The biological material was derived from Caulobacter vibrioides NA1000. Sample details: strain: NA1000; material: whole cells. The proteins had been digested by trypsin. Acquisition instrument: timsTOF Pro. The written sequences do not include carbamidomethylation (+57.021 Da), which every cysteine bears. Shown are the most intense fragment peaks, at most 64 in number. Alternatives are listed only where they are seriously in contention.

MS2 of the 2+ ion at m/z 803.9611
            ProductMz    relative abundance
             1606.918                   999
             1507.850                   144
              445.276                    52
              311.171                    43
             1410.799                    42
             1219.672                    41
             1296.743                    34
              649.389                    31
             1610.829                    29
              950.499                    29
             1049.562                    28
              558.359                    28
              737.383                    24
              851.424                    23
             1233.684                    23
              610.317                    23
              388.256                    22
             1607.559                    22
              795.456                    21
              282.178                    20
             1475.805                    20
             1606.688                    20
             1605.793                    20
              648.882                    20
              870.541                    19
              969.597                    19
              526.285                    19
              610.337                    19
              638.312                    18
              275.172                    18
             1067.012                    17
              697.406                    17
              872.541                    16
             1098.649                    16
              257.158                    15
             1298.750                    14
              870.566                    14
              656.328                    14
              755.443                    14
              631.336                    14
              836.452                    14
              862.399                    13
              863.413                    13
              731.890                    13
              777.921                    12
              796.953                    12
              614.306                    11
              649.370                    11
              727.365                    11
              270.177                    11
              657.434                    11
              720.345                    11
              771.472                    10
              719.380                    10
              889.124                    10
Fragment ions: {"275.17": "y2", "388.26": "y3", "445.28": "y4", "558.36": "y5", "657.43": "y6", "771.47": "y7", "870.54": "y8", "969.60": "y9", "1098.65": "y10", "1296.74": "y12", "648.88": "y12^2", "1410.80": "y13", "1507.85": "y14", "311.17": "b3", "638.31": "b6", "737.38": "b7", "836.45": "b8", "950.50": "b9", "1049.56": "b10", "1219.67": "b12", "719.38": "b7-H2O", "720.35": "b7-NH3", "610.32": "a6", "795.46": "p-NH3^2", "1606.92": "p", "526.29": "PTEVV internal", "649.39": "y12^2 13C"}
Proposed sequence: VPNPTEVVNVLGIQK
Reliability: very high, 99%
PTMs: none
Calculated mass: 1605.9090 Da
Explained intensity: 79%
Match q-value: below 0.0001
Neutral mass: 1605.908 Da
Stretches of unproven order: P4-T5, Q14-K15